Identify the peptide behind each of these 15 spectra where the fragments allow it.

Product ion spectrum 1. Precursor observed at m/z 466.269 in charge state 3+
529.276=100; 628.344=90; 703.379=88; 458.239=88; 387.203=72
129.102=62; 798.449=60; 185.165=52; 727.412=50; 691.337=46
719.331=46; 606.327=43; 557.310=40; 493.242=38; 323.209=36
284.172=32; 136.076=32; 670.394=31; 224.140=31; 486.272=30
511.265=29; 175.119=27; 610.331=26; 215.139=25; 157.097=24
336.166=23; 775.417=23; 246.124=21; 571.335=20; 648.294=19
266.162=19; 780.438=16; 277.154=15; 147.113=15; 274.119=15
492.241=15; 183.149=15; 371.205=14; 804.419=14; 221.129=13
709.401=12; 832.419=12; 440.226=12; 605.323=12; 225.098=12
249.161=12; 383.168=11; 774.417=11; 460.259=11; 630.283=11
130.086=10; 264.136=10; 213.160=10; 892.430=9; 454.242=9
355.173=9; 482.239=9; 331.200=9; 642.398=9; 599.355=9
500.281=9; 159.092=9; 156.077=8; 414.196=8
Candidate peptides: not identified

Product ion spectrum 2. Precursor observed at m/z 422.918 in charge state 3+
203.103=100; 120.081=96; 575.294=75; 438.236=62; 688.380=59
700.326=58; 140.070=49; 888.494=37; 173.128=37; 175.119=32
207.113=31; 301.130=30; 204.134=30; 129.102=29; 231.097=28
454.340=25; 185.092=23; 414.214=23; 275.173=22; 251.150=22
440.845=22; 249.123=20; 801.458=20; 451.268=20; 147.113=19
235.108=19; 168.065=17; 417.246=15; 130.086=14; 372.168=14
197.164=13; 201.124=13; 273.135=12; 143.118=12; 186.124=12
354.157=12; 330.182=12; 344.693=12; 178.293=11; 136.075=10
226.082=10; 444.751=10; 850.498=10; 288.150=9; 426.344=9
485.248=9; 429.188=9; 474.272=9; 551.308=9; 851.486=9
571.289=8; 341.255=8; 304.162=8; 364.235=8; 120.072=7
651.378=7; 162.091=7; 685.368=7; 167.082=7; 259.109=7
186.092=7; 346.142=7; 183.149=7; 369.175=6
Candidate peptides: {"KLVIIEGD(-h2o)LER": 0.25, "KLVIIE(-h2o)GDLER": 0.15}
Same sequence; the site is what is uncertain.
Peak assignments, assuming the first:
ion	m/z
y1 +R	175.119
y2 +E	304.162
y3 +L	417.246
y5 +GD(-h2o)	571.289
y6 +E	700.326
b3 +KLV	341.255
b4 +I	454.340
b8	850.498
y4-NH3++	249.123
a4	426.344

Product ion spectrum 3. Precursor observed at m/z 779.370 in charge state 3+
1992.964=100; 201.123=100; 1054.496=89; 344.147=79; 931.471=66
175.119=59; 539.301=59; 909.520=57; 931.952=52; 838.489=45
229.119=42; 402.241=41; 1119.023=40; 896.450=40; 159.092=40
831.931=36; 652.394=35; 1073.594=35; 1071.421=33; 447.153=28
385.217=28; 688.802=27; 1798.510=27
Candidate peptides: {"VEDMAELTC(cam)LNEASVLHNLR and a sodium ion in place of a proton (+21.982 Da), position not fixed by the fragments": 0.90}
Peak assignments:
ion	m/z
y1 +R	175.119
y3 +NL	402.241
y4 +H	539.301
y5 +L	652.394
y7 +SV	838.489
y8 +A	909.520
y16++	931.471
y17 +M	1992.964
y18++ +D	1054.496
y19++ +E	1119.023
b2 +VE	229.119
b3 +D	344.147
b9	1071.421
y3-NH3	385.217
a2	201.123
internal EDMA	447.153

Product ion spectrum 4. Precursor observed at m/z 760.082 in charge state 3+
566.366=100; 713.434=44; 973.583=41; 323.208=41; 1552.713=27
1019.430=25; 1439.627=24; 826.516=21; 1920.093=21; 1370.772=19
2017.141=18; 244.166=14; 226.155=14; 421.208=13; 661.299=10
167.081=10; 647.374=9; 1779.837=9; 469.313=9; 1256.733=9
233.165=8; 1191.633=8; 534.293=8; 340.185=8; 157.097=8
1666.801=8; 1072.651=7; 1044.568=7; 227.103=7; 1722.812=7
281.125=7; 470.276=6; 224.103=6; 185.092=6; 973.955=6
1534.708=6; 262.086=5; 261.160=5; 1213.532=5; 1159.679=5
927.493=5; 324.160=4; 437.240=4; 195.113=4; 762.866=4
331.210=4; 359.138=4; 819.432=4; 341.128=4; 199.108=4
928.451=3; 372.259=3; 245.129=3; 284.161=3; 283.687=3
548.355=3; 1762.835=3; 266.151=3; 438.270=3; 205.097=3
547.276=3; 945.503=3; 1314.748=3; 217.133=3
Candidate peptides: {"TC(cam)PPPELLGGPSVFIFPPKPK": 0.99}
Elemental formula: C109H168N24O27S | Intensity explained: 71%
Peak assignments:
ion	m/z
y2 +PK	244.166
y3 +K	372.259
y4 +P	469.313
y5 +P	566.366
y5++	283.687
y6 +F	713.434
y7 +I	826.516
y8 +F	973.583
y9 +V	1072.651
y10 +S	1159.679
y11 +P	1256.733
y13 +GG	1370.772
y18	1920.093
y19 +P	2017.141
b2 +TC(cam)	262.086
b3 +P	359.138
y2-H2O	226.155
b3-H2O	341.128
internal PS-CO	157.097
internal PS-H2O	167.081
internal PS	185.092
internal PP	195.113
internal PE-CO	199.108
internal FP-CO	217.133
internal PE	227.103
internal FI-CO	233.165
internal FP	245.129
internal FI	261.160
internal PSV-H2O	266.151
internal PSV	284.161
internal PPK	323.208
internal PEL	340.185
internal PPPE	421.208
internal PPEL	437.240
internal FPPK	470.276
internal PPPEL	534.293
internal PPPELL	647.374

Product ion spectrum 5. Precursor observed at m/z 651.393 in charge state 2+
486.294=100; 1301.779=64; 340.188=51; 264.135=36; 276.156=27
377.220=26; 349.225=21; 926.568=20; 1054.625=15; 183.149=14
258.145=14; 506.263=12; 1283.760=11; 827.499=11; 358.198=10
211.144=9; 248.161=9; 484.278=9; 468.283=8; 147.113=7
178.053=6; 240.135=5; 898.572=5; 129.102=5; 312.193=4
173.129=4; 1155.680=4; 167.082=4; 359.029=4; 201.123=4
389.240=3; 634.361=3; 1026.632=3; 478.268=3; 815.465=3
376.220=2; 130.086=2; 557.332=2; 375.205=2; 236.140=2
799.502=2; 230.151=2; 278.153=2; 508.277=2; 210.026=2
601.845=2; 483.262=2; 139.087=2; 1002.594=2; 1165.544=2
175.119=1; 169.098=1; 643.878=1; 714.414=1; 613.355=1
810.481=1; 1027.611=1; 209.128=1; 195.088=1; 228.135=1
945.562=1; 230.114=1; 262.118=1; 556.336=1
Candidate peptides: {"SLVNK(me)GTLVQTK": 0.40}
Peak assignments:
ion	m/z
y1 +K	147.113
y2 +T	248.161
y3 +Q	376.220
y9	1002.594
b2 +SL	201.123
b7	714.414
b8 +L	827.499
b9 +V	926.568
b10 +Q	1054.625
b11 +T	1155.680
y1-H2O	129.102
y1-NH3	130.086
y2-H2O	230.151
a2	173.129
a8	799.502
a9	898.572
a10	1026.632
precursor	1301.779

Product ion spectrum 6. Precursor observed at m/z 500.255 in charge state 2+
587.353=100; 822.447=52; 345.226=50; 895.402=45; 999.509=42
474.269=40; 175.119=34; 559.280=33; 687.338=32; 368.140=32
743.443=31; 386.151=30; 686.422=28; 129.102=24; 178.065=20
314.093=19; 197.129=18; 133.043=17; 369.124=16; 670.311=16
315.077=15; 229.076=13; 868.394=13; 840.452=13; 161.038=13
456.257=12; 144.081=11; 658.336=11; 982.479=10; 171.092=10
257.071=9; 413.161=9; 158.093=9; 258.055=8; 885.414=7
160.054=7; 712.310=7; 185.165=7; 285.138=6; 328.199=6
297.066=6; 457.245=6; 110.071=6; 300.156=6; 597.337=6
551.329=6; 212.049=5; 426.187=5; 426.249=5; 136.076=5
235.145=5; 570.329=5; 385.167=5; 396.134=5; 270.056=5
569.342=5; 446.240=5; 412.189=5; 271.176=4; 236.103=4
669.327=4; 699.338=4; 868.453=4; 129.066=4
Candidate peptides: not identified

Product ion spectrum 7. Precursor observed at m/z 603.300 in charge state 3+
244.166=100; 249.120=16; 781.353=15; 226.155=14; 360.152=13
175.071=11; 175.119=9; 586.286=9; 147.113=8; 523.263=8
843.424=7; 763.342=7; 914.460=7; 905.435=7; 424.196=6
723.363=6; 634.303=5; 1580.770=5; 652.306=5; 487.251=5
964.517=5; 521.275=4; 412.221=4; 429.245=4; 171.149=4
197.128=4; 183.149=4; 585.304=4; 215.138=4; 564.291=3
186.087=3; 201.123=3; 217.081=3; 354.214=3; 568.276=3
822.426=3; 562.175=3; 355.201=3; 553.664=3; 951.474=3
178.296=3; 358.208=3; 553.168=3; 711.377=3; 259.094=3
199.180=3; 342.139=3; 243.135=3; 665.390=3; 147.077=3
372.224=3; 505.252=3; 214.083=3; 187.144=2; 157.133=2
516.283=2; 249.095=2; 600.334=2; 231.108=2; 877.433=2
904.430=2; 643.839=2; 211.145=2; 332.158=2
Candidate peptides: {"HSQAVEELADQLEQT(-h2o)K": 0.65, "HSQAVEELADQLE(-h2o)QTK": 0.25}
Same sequence; the site is what is uncertain.
Peak assignments, assuming the first:
ion	m/z
y1 +K	147.113
y3 +QT(-h2o)	358.208
y4 +E	487.251
y5 +L	600.334
y7 +DQ	843.424
y8 +A	914.460
b4	424.196
b5 +V	523.263
b6 +E	652.306
b7 +E	781.353
y6-NH3	711.377
b5-H2O	505.252
b6-H2O	634.303
b7-H2O	763.342

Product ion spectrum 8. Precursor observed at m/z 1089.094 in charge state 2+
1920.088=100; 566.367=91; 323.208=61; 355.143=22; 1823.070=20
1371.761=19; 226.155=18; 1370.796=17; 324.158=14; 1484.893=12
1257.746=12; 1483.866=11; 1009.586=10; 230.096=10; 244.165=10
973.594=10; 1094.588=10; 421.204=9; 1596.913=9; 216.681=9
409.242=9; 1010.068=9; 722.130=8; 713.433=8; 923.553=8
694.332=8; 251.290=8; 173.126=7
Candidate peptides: {"C(cam)PPPELLGGPSVFIFPPKPK": 0.90}
Elemental formula: C105H161N23O25S | Intensity explained: 74%
Peak assignments:
ion	m/z
y2 +PK	244.165
y5 +PPK	566.367
y6 +F	713.433
y8 +FI	973.594
y13	1370.796
y14 +L	1483.866
y17 +PEL	1823.070
y18 +P	1920.088
b3 +C(cam)PP	355.143
b6 +PEL	694.332
y2-H2O	226.155
a2	230.096
internal PPK	323.208
internal PPE	324.158

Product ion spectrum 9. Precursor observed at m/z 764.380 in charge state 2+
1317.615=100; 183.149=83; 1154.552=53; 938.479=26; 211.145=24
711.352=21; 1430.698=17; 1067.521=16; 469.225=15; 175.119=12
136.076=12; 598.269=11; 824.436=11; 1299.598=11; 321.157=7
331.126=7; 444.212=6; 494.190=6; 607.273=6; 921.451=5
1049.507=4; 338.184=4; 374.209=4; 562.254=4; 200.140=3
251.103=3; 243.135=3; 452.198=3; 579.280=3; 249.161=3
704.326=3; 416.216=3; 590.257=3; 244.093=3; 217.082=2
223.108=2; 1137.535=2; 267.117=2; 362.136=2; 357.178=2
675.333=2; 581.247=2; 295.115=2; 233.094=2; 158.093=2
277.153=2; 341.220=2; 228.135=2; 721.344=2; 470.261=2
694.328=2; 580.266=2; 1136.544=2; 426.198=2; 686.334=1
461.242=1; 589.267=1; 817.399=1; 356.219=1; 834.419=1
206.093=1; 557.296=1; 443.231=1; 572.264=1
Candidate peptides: {"PIYSENIIEMYR": 0.99}
Elemental formula: C69H106N16O21S | Intensity explained: 92%
Peak assignments:
ion	m/z
y1 +R	175.119
y2 +Y	338.184
y3 +M	469.225
y4 +E	598.269
y5 +I	711.352
y6 +I	824.436
y7 +N	938.479
y8 +E	1067.521
y9 +S	1154.552
y10 +Y	1317.615
y11 +I	1430.698
b2 +PI	211.145
b3 +Y	374.209
b4 +S	461.242
b6 +EN	704.326
y1-NH3	158.093
y2-NH3	321.157
y3-NH3	452.198
y4-NH3	581.247
y5-NH3	694.328
y7-NH3	921.451
y8-H2O	1049.507
y9-H2O	1136.544
y9-NH3	1137.535
y10-H2O	1299.598
b4-H2O	443.231
a2	183.149
internal NI-CO	200.140
internal SE	217.082
internal YS-CO	223.108
internal NI	228.135
internal YS-H2O	233.094
internal IE	243.135
internal EN	244.093
internal IY-CO	249.161
internal YS	251.103
internal IY	277.153
internal SEN	331.126
internal NII	341.220
internal IIE	356.219
internal ENI	357.178
internal SENI	444.212
internal ENII	470.261
internal YSEN	494.190
Imm-Y	136.076

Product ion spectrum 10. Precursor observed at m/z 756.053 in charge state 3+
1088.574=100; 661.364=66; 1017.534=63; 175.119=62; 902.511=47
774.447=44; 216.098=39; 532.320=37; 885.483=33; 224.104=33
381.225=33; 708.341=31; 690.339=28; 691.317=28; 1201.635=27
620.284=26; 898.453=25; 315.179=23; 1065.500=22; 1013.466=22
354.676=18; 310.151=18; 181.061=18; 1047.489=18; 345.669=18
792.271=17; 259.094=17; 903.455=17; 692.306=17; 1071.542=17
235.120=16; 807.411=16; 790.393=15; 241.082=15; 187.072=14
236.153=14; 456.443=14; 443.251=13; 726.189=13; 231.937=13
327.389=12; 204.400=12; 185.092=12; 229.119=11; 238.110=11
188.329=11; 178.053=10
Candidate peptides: {"QK(fo)HSQAVEELADQLEQTKR": 0.85}
Elemental formula: C94H156N30O35 | Intensity explained: 68%
Peak assignments:
ion	m/z
y1 +R	175.119
y4 +QTK	532.320
y5 +E	661.364
y6 +L	774.447
y7 +Q	902.511
y8 +D	1017.534
y9 +A	1088.574
b6	708.341
b6++	354.676
b7 +V	807.411
b9 +EE	1065.500
y7-NH3	885.483
y9-NH3	1071.542
b5-NH3	620.284
b5-H2O++	310.151
b6-H2O	690.339
b6-NH3	691.317
b6-H2O++	345.669
b7-NH3	790.393
b9-H2O	1047.489
internal AD	187.072
internal SQ	216.098
internal VE	229.119
internal EE-H2O	241.082
internal EE	259.094

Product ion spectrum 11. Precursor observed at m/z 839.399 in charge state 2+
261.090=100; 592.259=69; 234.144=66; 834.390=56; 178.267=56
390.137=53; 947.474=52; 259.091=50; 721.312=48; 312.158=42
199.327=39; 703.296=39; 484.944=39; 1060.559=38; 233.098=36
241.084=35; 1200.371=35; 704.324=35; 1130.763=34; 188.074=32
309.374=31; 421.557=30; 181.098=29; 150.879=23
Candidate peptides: {"MEEEVLLLEDQN(deam)SK": 0.95, "MEEEVLLLEDQ(deam)NSK": 0.05}
Same sequence; the site is what is uncertain.
Elemental formula: C70H116N16O29S | Intensity explained: 52%
Peak assignments, assuming the first:
ion	m/z
y2 +SK	234.144
y5 +DQN(deam)	592.259
y6 +E	721.312
y7 +L	834.390
y8 +L	947.474
y9 +L	1060.559
b2 +ME	261.090
b3 +E	390.137
y6-H2O	703.296
a2	233.098

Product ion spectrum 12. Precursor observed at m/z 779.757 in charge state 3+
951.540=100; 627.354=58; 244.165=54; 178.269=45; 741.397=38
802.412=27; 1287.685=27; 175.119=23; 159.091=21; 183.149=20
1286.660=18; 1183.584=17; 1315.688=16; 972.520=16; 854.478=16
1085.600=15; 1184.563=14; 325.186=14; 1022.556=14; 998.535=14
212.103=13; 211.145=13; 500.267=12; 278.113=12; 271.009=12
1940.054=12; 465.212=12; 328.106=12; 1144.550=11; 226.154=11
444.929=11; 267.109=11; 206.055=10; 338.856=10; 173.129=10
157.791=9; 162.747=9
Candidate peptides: {"VAPEEHPVLLTEAPLNPK(ac)ANR": 0.40}
Peak assignments:
ion	m/z
y1 +R	175.119
y5	627.354
y6 +N	741.397
y7 +L	854.478
y8 +P	951.540
y9 +A	1022.556
b9	972.520
b10 +L	1085.600
b12 +TE	1315.688
internal PLN	325.186

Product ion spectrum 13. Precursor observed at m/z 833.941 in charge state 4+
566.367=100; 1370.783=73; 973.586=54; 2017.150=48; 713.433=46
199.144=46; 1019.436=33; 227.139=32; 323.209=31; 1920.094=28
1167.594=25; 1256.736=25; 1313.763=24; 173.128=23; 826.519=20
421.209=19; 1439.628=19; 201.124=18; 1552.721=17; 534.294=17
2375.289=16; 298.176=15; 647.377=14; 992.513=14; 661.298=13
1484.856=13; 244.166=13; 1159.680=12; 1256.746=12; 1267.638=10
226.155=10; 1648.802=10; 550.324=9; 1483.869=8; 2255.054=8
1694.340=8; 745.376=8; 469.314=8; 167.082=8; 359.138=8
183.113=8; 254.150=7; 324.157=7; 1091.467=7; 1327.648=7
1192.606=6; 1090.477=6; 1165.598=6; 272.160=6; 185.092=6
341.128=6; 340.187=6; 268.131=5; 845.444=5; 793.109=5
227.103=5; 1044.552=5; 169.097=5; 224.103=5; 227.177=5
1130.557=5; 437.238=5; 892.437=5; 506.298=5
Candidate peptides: no peptide assigned

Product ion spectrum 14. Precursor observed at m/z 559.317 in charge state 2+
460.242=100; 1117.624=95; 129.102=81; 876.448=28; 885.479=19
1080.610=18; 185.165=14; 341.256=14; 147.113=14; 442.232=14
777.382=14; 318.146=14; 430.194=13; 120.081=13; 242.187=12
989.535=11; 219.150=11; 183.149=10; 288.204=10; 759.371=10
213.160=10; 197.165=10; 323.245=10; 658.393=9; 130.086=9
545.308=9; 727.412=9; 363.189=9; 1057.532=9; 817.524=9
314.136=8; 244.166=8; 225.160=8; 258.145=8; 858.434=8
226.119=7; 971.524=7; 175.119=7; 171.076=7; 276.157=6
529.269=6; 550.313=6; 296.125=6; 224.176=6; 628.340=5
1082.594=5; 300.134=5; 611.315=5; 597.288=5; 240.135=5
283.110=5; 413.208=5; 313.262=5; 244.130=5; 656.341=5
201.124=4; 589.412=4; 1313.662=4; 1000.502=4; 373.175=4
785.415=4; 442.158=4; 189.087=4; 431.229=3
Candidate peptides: {"KLVW(diox)VPSEK": 0.90}
Elemental formula: C52H84N12O15 | Intensity explained: 64%
Peak assignments:
ion	m/z
y1 +K	147.113
y2 +E	276.157
y3 +S	363.189
y4 +P	460.242
y6 +W(diox)V	777.382
y7 +V	876.448
y8 +L	989.535
b2 +KL	242.187
b3 +V	341.256
b5 +W(diox)V	658.393
b8 +PSE	971.524
y1-H2O	129.102
y1-NH3	130.086
y2-H2O	258.145
y4-H2O	442.232
y6-H2O	759.371
y7-H2O	858.434
b2-H2O	224.176
b2-NH3	225.160
b3-H2O	323.245
a3	313.262
precursor-H2O++	550.313
precursor	1117.624
internal PSE-H2O	296.125
internal PSE	314.136
internal VPSE	413.208
internal LVW(diox)	431.229

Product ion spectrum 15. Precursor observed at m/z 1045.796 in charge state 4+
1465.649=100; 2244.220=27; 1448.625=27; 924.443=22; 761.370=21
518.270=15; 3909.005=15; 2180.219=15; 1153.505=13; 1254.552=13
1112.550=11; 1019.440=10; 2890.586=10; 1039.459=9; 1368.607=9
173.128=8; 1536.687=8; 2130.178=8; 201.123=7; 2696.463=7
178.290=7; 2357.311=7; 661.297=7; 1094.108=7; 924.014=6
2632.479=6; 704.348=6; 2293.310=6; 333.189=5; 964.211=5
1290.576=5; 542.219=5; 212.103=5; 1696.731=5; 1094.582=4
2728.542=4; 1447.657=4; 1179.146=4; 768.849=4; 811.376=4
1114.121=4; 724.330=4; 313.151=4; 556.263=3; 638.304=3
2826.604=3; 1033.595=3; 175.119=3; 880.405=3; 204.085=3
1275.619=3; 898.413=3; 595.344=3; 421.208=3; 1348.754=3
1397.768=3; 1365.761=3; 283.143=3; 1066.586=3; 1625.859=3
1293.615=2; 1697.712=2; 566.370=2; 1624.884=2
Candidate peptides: {"TVAPSTC(cam)SKPTC(cam)PPPELLGGPSVFIFPPKPK(cam)DTLMISR": 0.15, "TVAPSTC(cam)SKPTC(cam)PPPELLGGPSVFIFPPK(cam)PKDTLMISR": 0.10, "TVAPSTC(cam)SKPTC(cam)PPPELLGGPSVFIFPPKPKDTLM(cam)ISR": 0.05}
Same sequence; the site is what is uncertain.
Peak assignments, assuming the first:
ion	m/z
y1 +R	175.119
y15++	924.014
y18 +PSV	2130.178
y19++ +G	1094.108
y20 +G	2244.220
y21 +L	2357.311
y21++	1179.146
y24 +PEL	2696.463
y24++	1348.754
y26 +PP	2890.586
y26+++	964.211
y29++ +PTC(cam)	1624.884
y35	3909.005
b2 +TV	201.123
b12	1290.576
b11-H2O	1112.550
a2	173.128
internal GGP	212.103
internal PPPE	421.208
internal PSTC(cam)SK	661.297

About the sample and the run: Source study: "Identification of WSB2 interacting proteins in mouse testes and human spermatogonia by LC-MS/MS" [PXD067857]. The study covers Homo sapiens and Mus musculus. The digest was prepared with trypsin. Recorded on Orbitrap Fusion Lumos. Multiply charged fragments may be listed at their singly charged m/z, since the data were charge-deconvoluted.